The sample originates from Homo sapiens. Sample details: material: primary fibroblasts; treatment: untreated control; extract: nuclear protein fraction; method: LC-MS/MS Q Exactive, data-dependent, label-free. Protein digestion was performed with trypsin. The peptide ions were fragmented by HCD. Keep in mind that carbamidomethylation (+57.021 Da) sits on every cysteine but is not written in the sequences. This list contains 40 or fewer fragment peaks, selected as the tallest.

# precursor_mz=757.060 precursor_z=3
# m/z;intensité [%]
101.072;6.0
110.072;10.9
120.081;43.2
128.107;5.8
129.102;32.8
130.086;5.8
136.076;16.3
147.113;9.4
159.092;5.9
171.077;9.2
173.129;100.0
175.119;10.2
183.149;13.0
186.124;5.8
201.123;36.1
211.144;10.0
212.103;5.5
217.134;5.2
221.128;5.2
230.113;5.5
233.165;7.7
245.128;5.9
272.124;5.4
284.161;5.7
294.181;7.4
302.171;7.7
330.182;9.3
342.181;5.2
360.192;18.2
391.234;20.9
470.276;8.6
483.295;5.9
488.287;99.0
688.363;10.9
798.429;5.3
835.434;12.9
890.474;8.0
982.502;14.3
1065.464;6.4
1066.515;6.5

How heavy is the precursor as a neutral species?
Result 2268.158 Da; calc: (m/z − 1.00728) × 3.

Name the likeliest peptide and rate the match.
SITSTPLSGKESVFFAEPPFK - secure, 99%

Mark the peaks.
120.081 (imm. F), 129.102 (y1-H2O), 130.086 (y1-NH3), 147.113 (y1), 173.129 (a2), 183.149 (internal PL-CO), 186.124 (internal GK), 201.123 (b2), 211.144 (internal PL), 217.134 (internal PF-CO), 245.128 (internal PF), 284.161 (b3-H2O), 294.181 (y2), 302.171 (b3), 342.181 (internal PPF), 391.234 (y3), 470.276 (y4-H2O), 483.295 (internal PLSGK), 488.287 (y4), 688.363 (y6), 835.434 (y7), 890.474 (y16²⁺), 982.502 (y8)